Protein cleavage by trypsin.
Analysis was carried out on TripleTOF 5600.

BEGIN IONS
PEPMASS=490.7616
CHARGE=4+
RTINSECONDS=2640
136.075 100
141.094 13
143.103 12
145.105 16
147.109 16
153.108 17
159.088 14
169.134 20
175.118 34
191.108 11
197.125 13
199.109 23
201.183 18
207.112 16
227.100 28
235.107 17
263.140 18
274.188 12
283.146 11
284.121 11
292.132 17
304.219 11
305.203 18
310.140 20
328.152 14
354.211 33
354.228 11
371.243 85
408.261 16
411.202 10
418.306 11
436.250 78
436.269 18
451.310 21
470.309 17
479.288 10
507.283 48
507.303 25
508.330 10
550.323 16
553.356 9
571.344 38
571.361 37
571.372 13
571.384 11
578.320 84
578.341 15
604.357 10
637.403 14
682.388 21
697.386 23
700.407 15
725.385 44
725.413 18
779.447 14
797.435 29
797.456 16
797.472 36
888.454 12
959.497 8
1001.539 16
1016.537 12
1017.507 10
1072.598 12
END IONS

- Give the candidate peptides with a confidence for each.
  [iTRAQ8plex]-MAAFYAGFPETVPVR [0.99]

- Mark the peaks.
  136.075 imm(Y); 371.243 y(3)+; 578.320 b(3)+; 436.250 b(1)+; 507.283 b(2)+; 725.385 b(4)+; 571.361 y(5)+; 175.118 y(1)+; 354.211 y(3)-NH3+; 682.388 y(6)-H2O+; 310.140 int(PET-H2O); 470.309 y(4)+; 292.132 int(YAG); 235.107 int(YA); 550.323 a(3)+; 408.261 a(1)+; 797.456 y(7)+; 1001.539 y(9)+; 207.112 int(YA-CO); 700.407 y(6)+; 779.447 y(7)-H2O+; 328.152 int(PET); 274.188 y(2)+; 1016.537 b(7)+; 888.454 b(5)+; 1072.598 y(10)+; 479.288 a(2)+; 553.356 y(5)-H2O+; 959.497 b(6)+

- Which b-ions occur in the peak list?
  b1, b2, b3, b4, b5, b6 and b7.

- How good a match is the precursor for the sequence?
  We calculate m/z 490.7631, so the error is -3.0 ppm.